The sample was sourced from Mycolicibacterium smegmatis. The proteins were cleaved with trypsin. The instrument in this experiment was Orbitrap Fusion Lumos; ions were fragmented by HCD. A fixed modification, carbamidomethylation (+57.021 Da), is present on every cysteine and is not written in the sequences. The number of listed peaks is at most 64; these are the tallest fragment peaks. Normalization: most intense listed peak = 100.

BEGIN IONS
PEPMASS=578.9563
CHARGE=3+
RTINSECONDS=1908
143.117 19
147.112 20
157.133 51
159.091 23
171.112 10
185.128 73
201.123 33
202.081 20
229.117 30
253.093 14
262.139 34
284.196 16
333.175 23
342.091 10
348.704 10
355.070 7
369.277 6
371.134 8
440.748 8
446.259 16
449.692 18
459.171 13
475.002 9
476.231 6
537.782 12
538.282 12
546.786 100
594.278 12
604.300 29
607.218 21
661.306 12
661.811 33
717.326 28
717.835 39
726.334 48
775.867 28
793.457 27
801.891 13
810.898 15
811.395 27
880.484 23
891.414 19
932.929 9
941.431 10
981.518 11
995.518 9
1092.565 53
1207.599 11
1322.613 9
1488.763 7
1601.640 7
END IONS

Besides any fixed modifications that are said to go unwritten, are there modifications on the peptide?
No reportable modification.

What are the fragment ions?
| m/z | ion |
|---|---|
| 147.112 | y1+ +K |
| 262.139 | y2+ +D |
| 333.175 | y3+ +A |
| 446.259 | y4+ +L |
| 348.704 | y6++ +HL |
| 793.457 | y7+ +P |
| 880.484 | y8+ +S |
| 440.748 | y8++ |
| 995.518 | y9+ +D |
| 1092.565 | y10+ +P |
| 546.786 | y10++ |
| 1207.599 | y11+ +D |
| 604.300 | y11++ |
| 1322.613 | y12+ +D |
| 661.811 | y12++ |
| 726.334 | y13++ +E |
| 775.867 | y14++ +V |
| 185.128 | b2+ +IA |
| 284.196 | b3+ +V |
| 537.782 | y10-H2O++ |
| 717.326 | y13-H2O++ |
| 157.133 | a2+ |
| 143.117 | int(AV-CO) |
| 171.112 | int(AV) |
| 201.123 | int(VE-CO) |
| 229.117 | int(VE) |
| 459.171 | int(VEDD) |
| 538.282 | y10-H2O++ iso1 |

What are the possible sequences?
1) IAVEDDPDSPHLLADK (confidence 99%)

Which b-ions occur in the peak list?
b2 and b3.

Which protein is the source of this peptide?
Hydrolase (MSMEG_2669, A0QVR8), residues 156 to 171.